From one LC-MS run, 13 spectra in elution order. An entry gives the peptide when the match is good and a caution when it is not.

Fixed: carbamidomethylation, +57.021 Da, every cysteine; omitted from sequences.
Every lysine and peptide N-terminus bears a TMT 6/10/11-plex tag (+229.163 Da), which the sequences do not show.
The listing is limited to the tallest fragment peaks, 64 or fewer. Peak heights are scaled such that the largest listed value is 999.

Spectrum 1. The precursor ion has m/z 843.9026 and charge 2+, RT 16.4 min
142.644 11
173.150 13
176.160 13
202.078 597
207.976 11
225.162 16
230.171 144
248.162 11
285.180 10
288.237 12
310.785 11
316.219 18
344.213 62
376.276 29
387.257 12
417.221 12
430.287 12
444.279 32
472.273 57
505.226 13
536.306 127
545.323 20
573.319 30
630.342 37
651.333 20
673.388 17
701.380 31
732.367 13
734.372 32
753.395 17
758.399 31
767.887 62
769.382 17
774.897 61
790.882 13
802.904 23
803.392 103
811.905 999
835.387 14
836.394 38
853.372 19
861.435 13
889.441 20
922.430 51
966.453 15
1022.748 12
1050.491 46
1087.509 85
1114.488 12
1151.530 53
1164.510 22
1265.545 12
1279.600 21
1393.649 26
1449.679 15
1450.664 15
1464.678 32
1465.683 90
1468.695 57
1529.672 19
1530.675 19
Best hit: NQTGAGMM(+15.99)DCK
Confidence: 95%
Molecular formula: C61[13C]8H117N17[15N]2O23S3 | Monoisotopic mass: 1685.7941 Da | Bond coverage: 10 of 10 | Observed mass: 1685.791 Da
Identified fragments:
ion	m/z
tag ion	230.171
a1	316.219
b1	344.213
y1	376.276
a2	444.279
b2	472.273
y2	536.306
a3	545.323
b3	573.319
b4	630.342
y3	651.333
a5	673.388
b5	701.380
y4-CH4SO	734.372
b6	758.399
parent-CH4SO 2+	811.905
parent-NH3 2+	835.387
b7	889.441
y6-CH4SO	922.430
y8-CH4SO	1050.491
b9-CH4SO	1087.509
y8	1114.488
y10-CH4SO	1279.600

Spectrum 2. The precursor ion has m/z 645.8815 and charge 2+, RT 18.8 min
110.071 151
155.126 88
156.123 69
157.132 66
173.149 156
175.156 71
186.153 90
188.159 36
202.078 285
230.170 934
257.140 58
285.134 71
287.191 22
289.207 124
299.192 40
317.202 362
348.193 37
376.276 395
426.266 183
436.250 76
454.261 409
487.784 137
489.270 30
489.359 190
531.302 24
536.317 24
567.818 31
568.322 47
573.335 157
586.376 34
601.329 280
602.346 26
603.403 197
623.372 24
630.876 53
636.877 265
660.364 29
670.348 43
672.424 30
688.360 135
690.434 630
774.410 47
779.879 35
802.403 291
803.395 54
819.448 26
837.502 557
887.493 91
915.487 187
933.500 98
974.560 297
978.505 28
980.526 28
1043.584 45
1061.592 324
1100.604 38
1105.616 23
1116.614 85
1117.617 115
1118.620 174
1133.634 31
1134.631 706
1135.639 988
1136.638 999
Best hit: SHFSNLK
Confidence: 99%
Molecular formula: C53[13C]8H97N13[15N]2O15 | Monoisotopic mass: 1289.7498 Da | Bond coverage: 6 of 6 | Observed mass: 1289.748 Da
Identified fragments:
ion	m/z
imm H	110.071
tag ion	230.170
int HF-CO	257.140
int HF	285.134
a1	289.207
b1	317.202
y1	376.276
a2	426.266
b2-H2O	436.250
b2	454.261
y6 2+	487.784
y2	489.359
a3	573.335
y3-NH3	586.376
b3	601.329
y3	603.403
parent-H2O 2+	636.877
a4	660.364
b4-H2O	670.348
y4-H2O	672.424
b4	688.360
y4	690.434
a5	774.410
b5	802.403
y5	837.502
a6	887.493
b6	915.487
y6	974.560

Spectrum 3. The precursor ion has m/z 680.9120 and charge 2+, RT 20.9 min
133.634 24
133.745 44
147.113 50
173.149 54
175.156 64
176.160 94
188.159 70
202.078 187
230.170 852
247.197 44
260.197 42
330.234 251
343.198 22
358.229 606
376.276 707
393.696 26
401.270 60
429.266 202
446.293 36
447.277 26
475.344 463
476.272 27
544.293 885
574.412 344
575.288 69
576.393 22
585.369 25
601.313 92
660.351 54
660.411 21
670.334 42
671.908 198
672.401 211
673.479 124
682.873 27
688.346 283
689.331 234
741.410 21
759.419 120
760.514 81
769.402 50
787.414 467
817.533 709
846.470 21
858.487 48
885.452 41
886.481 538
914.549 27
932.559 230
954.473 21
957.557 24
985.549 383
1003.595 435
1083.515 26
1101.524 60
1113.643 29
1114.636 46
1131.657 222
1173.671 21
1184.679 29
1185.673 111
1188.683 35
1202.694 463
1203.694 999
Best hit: QADGSVVVK
Confidence: 99%
Molecular formula: C54[13C]8H107N13[15N]2O18 | Monoisotopic mass: 1359.8128 Da | Bond coverage: 8 of 8 | Observed mass: 1359.809 Da
Identified fragments:
ion	m/z
tag ion	230.170
a1	330.234
int GSVV	343.198
b1	358.229
y1	376.276
a2	401.270
b2	429.266
y2	475.344
b3	544.293
y3	574.412
b4	601.313
a5	660.351
b5-H2O	670.334
parent-H2O 2+	671.908
parent-NH3 2+	672.401
y4	673.479
b5	688.346
a6	759.419
y5	760.514
b6-H2O	769.402
b6	787.414
y6	817.533
a7	858.487
b7	886.481
y7-H2O	914.549
y7	932.559
a8	957.557
b8	985.549
y8	1003.595

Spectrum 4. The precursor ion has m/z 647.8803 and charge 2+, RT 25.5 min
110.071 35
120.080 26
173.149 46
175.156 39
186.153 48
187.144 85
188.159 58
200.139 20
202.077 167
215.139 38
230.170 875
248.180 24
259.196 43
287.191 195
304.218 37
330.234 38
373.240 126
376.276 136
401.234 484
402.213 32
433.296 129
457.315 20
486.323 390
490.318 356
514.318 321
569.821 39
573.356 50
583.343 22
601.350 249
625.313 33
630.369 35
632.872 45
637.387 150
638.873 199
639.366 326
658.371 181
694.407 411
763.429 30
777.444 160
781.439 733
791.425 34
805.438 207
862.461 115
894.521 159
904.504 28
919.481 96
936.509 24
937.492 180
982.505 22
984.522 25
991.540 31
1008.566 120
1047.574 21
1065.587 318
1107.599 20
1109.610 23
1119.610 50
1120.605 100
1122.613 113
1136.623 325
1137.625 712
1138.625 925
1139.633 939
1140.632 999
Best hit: GNISGFGGK
Confidence: 99%
Molecular formula: C52[13C]8H97N13[15N]2O16 | Monoisotopic mass: 1293.7447 Da | Bond coverage: 8 of 8 | Observed mass: 1293.746 Da
Identified fragments:
ion	m/z
imm F	120.080
tag ion	230.170
a1	259.196
b1	287.191
a2	373.240
y1	376.276
b2	401.234
y2	433.296
a3	486.323
y3	490.318
b3	514.318
a4	573.356
b4-H2O	583.343
b4	601.350
y4	637.387
parent-H2O 2+	638.873
parent-NH3 2+	639.366
b5	658.371
y5	694.407
y6-H2O	763.429
a6	777.444
y6	781.439
b6	805.438
b7	862.461
y7	894.521
b8	919.481
y8-NH3	991.540
y8	1008.566

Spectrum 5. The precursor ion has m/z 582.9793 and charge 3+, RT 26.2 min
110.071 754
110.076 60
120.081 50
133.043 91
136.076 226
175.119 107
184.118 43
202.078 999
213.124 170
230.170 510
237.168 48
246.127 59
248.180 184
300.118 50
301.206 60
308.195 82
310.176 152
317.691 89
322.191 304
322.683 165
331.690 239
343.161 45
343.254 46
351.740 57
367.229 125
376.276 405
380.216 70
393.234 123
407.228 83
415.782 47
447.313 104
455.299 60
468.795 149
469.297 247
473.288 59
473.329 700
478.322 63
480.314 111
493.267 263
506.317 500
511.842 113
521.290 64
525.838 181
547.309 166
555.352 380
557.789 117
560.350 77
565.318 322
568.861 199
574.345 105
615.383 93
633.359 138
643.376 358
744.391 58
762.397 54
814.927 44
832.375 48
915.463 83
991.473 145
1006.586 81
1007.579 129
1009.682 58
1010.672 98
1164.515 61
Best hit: YIHIGGDECPK
Confidence: 99%
Molecular formula: C72[13C]8H125N17[15N]2O22S | Monoisotopic mass: 1745.9176 Da | Bond coverage: 8 of 10 | Observed mass: 1745.916 Da
Identified fragments:
ion	m/z
imm H	110.071
imm C(cam)	133.043
imm Y	136.076
tag ion	230.170
y2 2+	237.168
b3 2+	322.191
int IGGD	343.161
y1	376.276
b1	393.234
y2	473.329
a2	478.322
b7 2+	493.267
b2	506.317
b8 2+	557.789
a3	615.383
y3	633.359
b3	643.376
y4-H2O	744.391
y4	762.397
y7	991.473

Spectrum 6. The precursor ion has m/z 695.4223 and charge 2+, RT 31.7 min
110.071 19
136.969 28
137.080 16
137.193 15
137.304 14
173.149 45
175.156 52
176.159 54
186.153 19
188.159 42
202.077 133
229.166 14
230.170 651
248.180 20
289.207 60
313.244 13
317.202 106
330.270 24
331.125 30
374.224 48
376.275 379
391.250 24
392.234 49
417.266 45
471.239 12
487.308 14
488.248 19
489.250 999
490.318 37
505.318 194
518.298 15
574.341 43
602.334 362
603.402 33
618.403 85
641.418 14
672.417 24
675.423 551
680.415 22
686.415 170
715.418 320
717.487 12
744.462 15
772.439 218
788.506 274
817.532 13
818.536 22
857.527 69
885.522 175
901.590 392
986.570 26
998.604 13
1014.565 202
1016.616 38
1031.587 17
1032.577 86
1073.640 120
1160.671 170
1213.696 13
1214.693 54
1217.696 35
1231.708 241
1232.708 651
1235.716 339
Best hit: SGDIIGLEK
Confidence: 99%
Molecular formula: C56[13C]8H110N12[15N]2O19 | Monoisotopic mass: 1388.8281 Da | Bond coverage: 8 of 8 | Observed mass: 1388.830 Da
Identified fragments:
ion	m/z
tag ion	230.170
a1	289.207
b1	317.202
b2	374.224
y1	376.275
b3-H2O	471.239
y2-H2O	487.308
b3	489.250
y2	505.318
a4	574.341
b4	602.334
y3	618.403
y4	675.423
parent-H2O 2+	686.415
b5	715.418
b6	772.439
y5	788.506
a7	857.527
b7	885.522
y6	901.590
a8	986.570
y7-H2O	998.604
b8	1014.565
y7	1016.616
y8	1073.640

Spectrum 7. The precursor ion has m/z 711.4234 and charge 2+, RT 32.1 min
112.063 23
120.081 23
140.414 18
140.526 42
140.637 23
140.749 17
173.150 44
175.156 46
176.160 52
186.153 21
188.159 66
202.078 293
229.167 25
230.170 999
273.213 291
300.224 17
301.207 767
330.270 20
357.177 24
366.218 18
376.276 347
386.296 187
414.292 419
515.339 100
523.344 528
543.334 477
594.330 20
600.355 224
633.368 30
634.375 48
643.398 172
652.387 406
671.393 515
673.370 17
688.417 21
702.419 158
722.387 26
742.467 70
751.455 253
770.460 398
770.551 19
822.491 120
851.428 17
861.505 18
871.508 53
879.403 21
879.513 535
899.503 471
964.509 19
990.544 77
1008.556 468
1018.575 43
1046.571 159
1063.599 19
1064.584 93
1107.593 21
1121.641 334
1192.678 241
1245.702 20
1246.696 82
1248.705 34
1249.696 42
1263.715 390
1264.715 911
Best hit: AIEGAVEFK
Confidence: 99%
Molecular formula: C60[13C]8H110N12[15N]2O18 | Monoisotopic mass: 1420.8332 Da | Bond coverage: 8 of 8 | Observed mass: 1420.832 Da
Identified fragments:
ion	m/z
imm F	120.081
tag ion	230.170
a1	273.213
b1	301.207
int EGAV	357.177
y1	376.276
a2	386.296
b2	414.292
a3	515.339
y2	523.344
b3	543.334
b4	600.355
y3-H2O	634.375
a5	643.398
y3	652.387
b5	671.393
parent-H2O 2+	702.419
a6	742.467
y4	751.455
b6	770.460
y5	822.491
y6-H2O	861.505
a7	871.508
y6	879.513
b7	899.503
y7-H2O	990.544
y7	1008.556
a8	1018.575
b8	1046.571
y8	1121.641

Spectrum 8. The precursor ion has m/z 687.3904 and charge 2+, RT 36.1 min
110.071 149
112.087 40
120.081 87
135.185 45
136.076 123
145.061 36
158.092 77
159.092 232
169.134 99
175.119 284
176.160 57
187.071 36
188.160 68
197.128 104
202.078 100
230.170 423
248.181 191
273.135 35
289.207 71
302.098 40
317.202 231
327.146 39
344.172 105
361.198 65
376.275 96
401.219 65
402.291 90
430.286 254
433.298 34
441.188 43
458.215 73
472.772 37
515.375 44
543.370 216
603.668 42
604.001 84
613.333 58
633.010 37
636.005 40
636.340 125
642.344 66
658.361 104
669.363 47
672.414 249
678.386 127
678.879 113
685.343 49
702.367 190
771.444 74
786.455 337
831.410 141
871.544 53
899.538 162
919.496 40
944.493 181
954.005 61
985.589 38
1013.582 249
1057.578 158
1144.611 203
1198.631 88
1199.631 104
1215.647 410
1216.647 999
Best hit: SLIENLNWR
Confidence: 99%
Molecular formula: C59[13C]4H101N16[15N]O17 | Monoisotopic mass: 1372.7666 Da | Bond coverage: 8 of 8 | Source protein: NAD(P)H-dependent oxidoreductase (EU348_08940, A0A411DLQ3) | Position in protein: 2-10 | Observed mass: 1372.766 Da
Identified fragments:
ion	m/z
imm R-NH3	112.087
y1-NH3	158.092
imm W	159.092
y1	175.119
tag ion	230.170
a1	289.207
b1	317.202
y2-NH3	344.172
y2	361.198
a2	402.291
b2	430.286
y3-NH3	458.215
a3	515.375
b3	543.370
b4	672.414
parent-H2O 2+	678.386
parent-NH3 2+	678.879
y5-NH3	685.343
y5	702.367
b5	786.455
y6	831.410
a6	871.544
b6	899.538
y7	944.493
a7	985.589
b7	1013.582
y8	1057.578

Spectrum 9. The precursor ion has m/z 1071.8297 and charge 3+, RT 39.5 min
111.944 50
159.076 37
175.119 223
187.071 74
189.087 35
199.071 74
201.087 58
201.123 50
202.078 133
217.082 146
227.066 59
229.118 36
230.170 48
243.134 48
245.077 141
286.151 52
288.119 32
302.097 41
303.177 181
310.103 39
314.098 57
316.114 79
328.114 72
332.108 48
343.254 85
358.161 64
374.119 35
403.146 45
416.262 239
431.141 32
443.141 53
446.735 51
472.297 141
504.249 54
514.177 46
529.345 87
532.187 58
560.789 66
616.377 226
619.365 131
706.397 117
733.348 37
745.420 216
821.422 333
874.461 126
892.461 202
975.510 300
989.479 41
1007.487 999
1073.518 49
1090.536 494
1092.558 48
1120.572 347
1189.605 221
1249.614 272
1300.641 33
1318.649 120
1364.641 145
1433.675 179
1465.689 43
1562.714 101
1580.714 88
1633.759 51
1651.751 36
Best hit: IEFSDADLEDTDAEDEVDTEESLLQR
Confidence: 99%
Molecular formula: C131[13C]4H210N31[15N]O58 | Monoisotopic mass: 3212.4571 Da | Bond coverage: 25 of 25 | Source protein: Translation initiation factor IF-2 (infB, A0A411DR33) | Position in protein: 461-486 | Observed mass: 3212.467 Da
Identified fragments:
ion	m/z
int DA-CO	159.076
y1	175.119
int DA	187.071
int DT-CO	189.087
int DT-H2O	199.071
int AE	201.087
int SL	201.123
int DT	217.082
int ED-H2O	227.066
int DL	229.118
tag ion	230.170
int LE	243.134
int ED	245.077
y2-NH3	286.151
int TDA	288.119
int DAD	302.097
y2	303.177
int DTD-H2O	314.098
int DAE	316.114
int DTD	332.108
b1	343.254
int DLE	358.161
int EDE	374.119
int DTDA	403.146
y3	416.262
int DAED	431.141
b2	472.297
y4	529.345
y5	616.377
b3	619.365
b4	706.397
y6	745.420
b5	821.422
y7	874.461
b6	892.461
y8	975.510
b7-H2O	989.479
b7	1007.487
y9-NH3	1073.518
y9	1090.536
b8	1120.572
y10	1189.605
b9	1249.614
y11-H2O	1300.641
y11	1318.649
b10	1364.641
y12	1433.675
b11	1465.689
y13	1562.714
b12	1580.714
y14	1633.759
b13	1651.751

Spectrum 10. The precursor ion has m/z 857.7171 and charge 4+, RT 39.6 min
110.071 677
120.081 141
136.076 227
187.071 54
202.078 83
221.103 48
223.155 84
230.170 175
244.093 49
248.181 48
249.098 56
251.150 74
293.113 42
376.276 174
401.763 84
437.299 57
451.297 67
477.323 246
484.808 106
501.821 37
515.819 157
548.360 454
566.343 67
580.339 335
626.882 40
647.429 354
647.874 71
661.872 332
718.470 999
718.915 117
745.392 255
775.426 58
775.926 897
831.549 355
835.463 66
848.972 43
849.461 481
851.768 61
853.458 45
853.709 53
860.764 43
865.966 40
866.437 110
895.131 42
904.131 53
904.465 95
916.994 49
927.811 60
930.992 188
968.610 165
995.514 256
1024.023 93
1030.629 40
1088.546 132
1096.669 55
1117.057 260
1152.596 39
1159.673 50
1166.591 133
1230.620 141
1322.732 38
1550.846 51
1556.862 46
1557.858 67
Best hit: KSQVEEYLDFYEGEGVQHIAVATK
Confidence: 99%
Molecular formula: C147[13C]12H246N33[15N]3O47 | Monoisotopic mass: 3426.8280 Da | Bond coverage: 20 of 23 | Observed mass: 3426.839 Da
Identified fragments:
ion	m/z
imm H	110.071
imm F	120.081
imm Y	136.076
int EG	187.071
int HI-CO	223.155
tag ion	230.170
int GEG	244.093
int HI	251.150
int EY	293.113
y1	376.276
b3 2+	401.763
b4 2+	451.297
y2	477.323
y7 2+	484.808
b5 2+	515.819
y3	548.360
b6 2+	580.339
y10 2+	626.882
y4	647.429
b7 2+	661.872
y5	718.470
y13-H2O 2+	775.426
b9 2+	775.926
y6	831.549
b10 2+	849.461
parent-NH3 4+	853.458
parent-NH3 4+ isotope	853.709
y14 2+	865.966
b18 3+	866.437
b19 3+	904.131
b19 3+ isotope	904.465
b20 3+	927.811
b11 2+	930.992
y7	968.610
b12 2+	995.514
b13 2+	1024.023
b5	1030.629
b14 2+	1088.546
y8	1096.669
b15 2+	1117.057
b6	1159.673
b16 2+	1166.591
b17 2+	1230.620
b7	1322.732
b9	1550.846

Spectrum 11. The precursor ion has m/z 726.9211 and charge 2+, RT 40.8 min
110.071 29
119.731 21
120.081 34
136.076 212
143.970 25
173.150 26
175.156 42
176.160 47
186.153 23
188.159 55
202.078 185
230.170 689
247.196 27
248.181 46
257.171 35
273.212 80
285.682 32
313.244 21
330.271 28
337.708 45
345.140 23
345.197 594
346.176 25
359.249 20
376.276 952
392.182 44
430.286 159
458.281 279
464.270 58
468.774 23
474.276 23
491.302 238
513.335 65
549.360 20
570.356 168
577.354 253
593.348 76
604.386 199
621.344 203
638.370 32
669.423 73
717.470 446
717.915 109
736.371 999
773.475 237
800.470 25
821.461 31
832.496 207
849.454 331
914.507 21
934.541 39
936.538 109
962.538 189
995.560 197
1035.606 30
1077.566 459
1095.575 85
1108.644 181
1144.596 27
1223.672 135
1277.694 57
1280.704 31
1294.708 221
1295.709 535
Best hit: DLYDLLDK
Confidence: 99%
Molecular formula: C61[13C]8H111N11[15N]2O20 | Monoisotopic mass: 1451.8277 Da | Bond coverage: 7 of 7 | Observed mass: 1451.828 Da
Identified fragments:
ion	m/z
imm Y	136.076
tag ion	230.170
b1	345.197
y1-NH3	359.249
y1	376.276
int LYD	392.182
a2	430.286
b2	458.281
y2-NH3	474.276
y2	491.302
a3	593.348
y3	604.386
b3	621.344
y4	717.470
parent-H2O 2+	717.915
b4	736.371
a5	821.461
y5	832.496
b5	849.454
a6	934.541
b6	962.538
y6	995.560
b7	1077.566
y7	1108.644
Looks chimeric with: SFIPVYVTENMVGHK (3+, m/z 727.07): b2 464.270, y2 513.335, y3 570.356, b3 577.354, y4 669.423, b5 773.475, y6 914.507, b6 936.538, b7 1035.606, y8 1144.596

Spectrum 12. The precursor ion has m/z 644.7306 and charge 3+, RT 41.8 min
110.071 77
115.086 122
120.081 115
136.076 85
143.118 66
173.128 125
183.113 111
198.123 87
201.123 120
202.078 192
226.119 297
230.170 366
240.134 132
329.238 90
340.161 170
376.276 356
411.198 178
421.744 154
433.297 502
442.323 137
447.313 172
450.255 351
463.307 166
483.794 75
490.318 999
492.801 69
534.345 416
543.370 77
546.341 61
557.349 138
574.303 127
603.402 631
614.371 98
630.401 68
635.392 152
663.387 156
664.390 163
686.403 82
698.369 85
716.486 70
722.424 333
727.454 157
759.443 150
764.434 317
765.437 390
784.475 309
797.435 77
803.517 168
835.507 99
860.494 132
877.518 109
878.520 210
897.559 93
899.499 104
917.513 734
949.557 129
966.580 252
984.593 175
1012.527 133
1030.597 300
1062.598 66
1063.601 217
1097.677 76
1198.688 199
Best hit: VITSETGLVSIIGGK
Confidence: 99%
Molecular formula: C81[13C]8H156N18[15N]2O26 | Monoisotopic mass: 1931.1709 Da | Bond coverage: 14 of 14 | Source protein: Glycerol-3-phosphate dehydrogenase/oxidase (EU348_12305, A0A411DNH3) | Position in protein: 356-370 | Observed mass: 1931.170 Da
Identified fragments:
ion	m/z
tag ion	230.170
b1	329.238
y1	376.276
y2	433.297
b2	442.323
y3	490.318
b3	543.370
y4	603.402
b4	630.401
y12-H2O 2+	686.403
y5	716.486
b5	759.443
y6	803.517
b6	860.494
b7-H2O	899.499
b7	917.513
b8	1030.597
b10-H2O	1198.688

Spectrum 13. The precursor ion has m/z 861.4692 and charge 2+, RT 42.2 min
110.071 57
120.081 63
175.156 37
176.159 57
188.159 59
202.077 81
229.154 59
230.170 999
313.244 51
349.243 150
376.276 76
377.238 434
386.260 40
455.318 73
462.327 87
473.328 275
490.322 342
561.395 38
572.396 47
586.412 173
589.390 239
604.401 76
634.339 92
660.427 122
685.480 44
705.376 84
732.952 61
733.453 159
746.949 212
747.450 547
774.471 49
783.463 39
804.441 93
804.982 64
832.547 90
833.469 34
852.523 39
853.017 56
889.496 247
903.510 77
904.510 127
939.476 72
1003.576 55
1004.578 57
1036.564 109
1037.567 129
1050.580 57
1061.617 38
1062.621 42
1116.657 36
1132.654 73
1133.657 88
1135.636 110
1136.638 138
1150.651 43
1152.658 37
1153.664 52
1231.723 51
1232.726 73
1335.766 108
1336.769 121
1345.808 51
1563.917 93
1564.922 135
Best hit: YGNLFDMYLK
Confidence: 60%
Close rivals: another sequence or form, 40%
Observed mass: 1720.924 Da
Identified fragments:
ion	m/z
imm F	120.081
tag ion	230.170
y1	376.276
y4	783.463
b6	939.476

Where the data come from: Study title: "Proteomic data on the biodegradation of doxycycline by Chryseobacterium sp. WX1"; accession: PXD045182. Derived from Chryseobacterium sp. P567. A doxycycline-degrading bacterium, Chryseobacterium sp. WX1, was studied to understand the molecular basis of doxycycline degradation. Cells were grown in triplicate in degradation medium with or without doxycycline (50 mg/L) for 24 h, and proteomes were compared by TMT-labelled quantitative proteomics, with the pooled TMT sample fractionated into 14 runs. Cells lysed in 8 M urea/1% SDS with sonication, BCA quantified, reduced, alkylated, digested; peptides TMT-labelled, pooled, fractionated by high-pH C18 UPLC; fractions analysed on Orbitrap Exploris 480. The sample: strain: WX1; material: cells; time: 24 h; medium: doxycycline degradation medium. The peptides result from digestion with trypsin. Which instrument and fragmentation? Orbitrap Exploris 480 and HCD.